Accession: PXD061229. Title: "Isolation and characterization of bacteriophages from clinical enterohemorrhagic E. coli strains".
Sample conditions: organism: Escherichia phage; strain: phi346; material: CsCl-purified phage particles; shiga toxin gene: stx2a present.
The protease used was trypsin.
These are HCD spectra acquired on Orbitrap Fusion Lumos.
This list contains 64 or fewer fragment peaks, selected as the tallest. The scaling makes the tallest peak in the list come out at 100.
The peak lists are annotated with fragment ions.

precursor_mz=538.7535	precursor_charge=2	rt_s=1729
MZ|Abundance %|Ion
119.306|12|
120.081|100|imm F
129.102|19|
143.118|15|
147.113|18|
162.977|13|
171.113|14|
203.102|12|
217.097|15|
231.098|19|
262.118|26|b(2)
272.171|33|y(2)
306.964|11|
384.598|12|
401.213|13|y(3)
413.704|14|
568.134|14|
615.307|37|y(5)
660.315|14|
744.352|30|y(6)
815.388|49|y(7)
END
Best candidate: FNAEVDEPR - 0.99
Modified residues: none; Elemental formula: C46H69N13O17; Theoretical neutral mass: 1075.4934 Da; Precursor error: -0.9 ppm; Neutral mass: 1075.492 Da; Order taken from the database: F1-N2, V5-D6, P8-R9